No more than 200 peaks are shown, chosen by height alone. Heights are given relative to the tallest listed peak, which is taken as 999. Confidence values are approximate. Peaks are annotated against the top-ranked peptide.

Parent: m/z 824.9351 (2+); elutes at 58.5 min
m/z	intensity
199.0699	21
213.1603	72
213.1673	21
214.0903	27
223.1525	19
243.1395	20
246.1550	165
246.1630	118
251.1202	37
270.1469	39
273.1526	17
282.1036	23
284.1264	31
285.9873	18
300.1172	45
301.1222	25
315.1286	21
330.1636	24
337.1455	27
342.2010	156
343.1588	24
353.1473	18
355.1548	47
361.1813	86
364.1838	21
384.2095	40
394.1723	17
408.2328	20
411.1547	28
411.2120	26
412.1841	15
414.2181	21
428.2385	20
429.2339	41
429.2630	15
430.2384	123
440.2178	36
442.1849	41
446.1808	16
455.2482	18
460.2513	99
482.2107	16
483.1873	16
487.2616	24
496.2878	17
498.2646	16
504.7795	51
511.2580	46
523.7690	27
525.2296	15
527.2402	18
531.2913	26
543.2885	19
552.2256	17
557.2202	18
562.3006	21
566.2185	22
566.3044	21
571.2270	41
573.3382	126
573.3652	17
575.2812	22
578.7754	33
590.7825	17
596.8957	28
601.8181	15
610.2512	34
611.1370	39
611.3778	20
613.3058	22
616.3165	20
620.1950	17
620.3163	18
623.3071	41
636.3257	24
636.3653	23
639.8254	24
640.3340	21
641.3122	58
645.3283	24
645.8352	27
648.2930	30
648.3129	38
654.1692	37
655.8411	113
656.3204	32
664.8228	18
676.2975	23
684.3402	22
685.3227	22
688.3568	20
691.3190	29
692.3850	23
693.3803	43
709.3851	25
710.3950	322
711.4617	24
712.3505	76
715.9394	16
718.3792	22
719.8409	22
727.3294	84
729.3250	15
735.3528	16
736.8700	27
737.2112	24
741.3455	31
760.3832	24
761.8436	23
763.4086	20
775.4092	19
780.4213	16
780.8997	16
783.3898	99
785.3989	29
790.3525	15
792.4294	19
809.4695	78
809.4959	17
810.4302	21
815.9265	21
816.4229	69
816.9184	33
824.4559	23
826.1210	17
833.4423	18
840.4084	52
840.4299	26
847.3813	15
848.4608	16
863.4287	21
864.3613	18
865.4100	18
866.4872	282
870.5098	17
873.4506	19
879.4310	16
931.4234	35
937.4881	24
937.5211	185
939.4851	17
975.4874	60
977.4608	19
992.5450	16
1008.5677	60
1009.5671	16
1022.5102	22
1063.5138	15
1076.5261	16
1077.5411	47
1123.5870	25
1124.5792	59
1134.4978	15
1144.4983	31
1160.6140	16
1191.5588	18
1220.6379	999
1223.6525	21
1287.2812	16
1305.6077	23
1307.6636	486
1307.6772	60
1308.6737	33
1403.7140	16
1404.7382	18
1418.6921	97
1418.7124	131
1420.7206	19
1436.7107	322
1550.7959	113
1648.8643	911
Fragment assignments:
246.1550,y2 +AR
361.1813,y3 +D
460.2513,y4 +V
573.3382,y5 +I
710.3950,y6 +H
809.4695,y7 +V
866.4872,y8 +G
937.5211,y9 +A
1008.5677,y10 +A
504.7795,y10++
1123.5870,y11 +D
562.3006,y11++
1220.6379,y12 +P
1307.6636,y13 +S
1436.7107,y14 +E
775.4092,y15++ +I
213.1603,b2 +VI
342.2010,b3 +E
429.2339,b4 +S
641.3122,b6 +PD
712.3505,b7 +A
783.3898,b8 +A
840.4084,b9 +G
939.4851,b10 +V
1076.5261,b11 +H
1403.7140,b14 +IVD
692.3850,y6-H2O
792.4294,y7-NH3
848.4608,y8-H2O
601.8181,y12-H2O++
645.3283,y13-H2O++
645.8352,y13-NH3++
1418.6921,y14-H2O
623.3071,b6-H2O
815.9265,prec-H2O++
816.4229,prec-NH3++
1648.8643,prec
284.1264,int PDA
300.1172,int SPD
315.1286,int DAAG
330.1636,int IES
412.1841,int PDAAG
816.9184,prec-NH3++ isotope
1009.5671,y10 isotope
1308.6737,y13 isotope
Best candidate: VIESPDAAGVHIVDAR [99%]
Mods: none
Formula: C71H117N21O24
Calculated mass: 1647.8580 Da
Precursor mass error: -1.4 ppm
Backbone bonds with an ion: 14 of 15
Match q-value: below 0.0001
Taxon: Schizosaccharomyces pombe
Measured neutral mass: 1647.856 Da

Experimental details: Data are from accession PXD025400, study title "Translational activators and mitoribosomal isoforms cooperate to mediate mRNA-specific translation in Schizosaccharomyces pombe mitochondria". The sample analysed here came from Schizosaccharomyces pombe 927. Sample conditions: material: mitochondria; extract: anti-cMyc immunoprecipitate. Proteins were proteolysed with trypsin. Data acquired on timsTOF Pro.